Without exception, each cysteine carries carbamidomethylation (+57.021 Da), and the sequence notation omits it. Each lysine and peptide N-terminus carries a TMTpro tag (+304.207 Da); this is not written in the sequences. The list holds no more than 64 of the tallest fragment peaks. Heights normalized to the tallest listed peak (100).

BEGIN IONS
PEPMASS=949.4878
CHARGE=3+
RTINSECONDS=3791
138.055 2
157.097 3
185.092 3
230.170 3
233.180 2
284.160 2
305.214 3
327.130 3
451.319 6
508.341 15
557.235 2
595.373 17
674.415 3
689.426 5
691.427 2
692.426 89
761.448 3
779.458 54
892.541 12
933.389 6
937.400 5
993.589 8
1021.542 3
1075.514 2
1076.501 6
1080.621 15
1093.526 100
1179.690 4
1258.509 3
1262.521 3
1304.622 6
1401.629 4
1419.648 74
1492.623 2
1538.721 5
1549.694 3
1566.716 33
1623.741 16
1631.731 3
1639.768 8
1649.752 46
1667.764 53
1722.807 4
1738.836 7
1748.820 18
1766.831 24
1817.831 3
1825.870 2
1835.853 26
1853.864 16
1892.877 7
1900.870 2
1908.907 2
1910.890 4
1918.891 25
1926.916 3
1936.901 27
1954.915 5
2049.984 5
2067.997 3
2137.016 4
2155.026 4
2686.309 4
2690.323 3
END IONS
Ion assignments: {"y1+ +K": 451.319, "y2+ +G": 508.341, "y3+ +S": 595.373, "y4+ +P": 692.426, "y5+ +S": 779.458, "y6+ +L": 892.541, "y7+ +T": 993.589, "y8+ +S": 1080.621, "y9+ +V": 1179.690, "b3+ +IRD": 689.426, "b6+ +CED": 1093.526, "b8+ +PN": 1304.622, "b9+ +D": 1419.648, "b10+ +F": 1566.716, "b11+ +T": 1667.764, "b12+ +V": 1766.831, "b13+ +S": 1853.864, "b14+ +T": 1954.915, "b15+ +L": 2067.997, "b16+ +S": 2155.026, "y4-H2O+": 674.415, "y5-H2O+": 761.448, "b6-H2O+": 1075.514, "b6-NH3+": 1076.501, "b9-H2O+": 1401.629, "b10-NH3+": 1549.694, "b11-H2O+": 1649.752, "b12-H2O+": 1748.820, "b13-H2O+": 1835.853, "b14-H2O+": 1936.901, "b15-H2O+": 2049.984, "b16-H2O+": 2137.016, "a10+": 1538.721, "a11+": 1639.768, "a12+": 1738.836, "a13+": 1825.870, "a14+": 1926.916, "internal-SP-CO": 157.097, "internal-SP": 185.092, "internal-DPN": 327.130, "cleaved tag": 305.214}
Rank 1: IRDCEDPNDFTVSTLSPSGK
Probability correct: 99%
Formula: C109[13C]14H198N28[15N]4O42S
Calculated monoisotopic mass: 2845.4413 Da
Error: +0.1 ppm
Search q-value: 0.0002
From protein: Phosphoinositide phospholipase C (Plch2, A0A8I6GLE1)
Organism: Rattus norvegicus

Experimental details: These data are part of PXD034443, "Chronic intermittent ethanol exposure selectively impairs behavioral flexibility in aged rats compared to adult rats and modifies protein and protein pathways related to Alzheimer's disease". Material from Rattus norvegicus was analysed. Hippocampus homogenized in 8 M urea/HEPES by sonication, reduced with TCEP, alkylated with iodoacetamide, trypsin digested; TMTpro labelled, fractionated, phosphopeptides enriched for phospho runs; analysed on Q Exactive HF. Sample details: material: hippocampus; time: aged (70 weeks old at start); tmt mix: ethanol gavage and water gavage rats; fraction: 22. Proteolytic enzyme: trypsin. Instrument of acquisition: Q Exactive HF.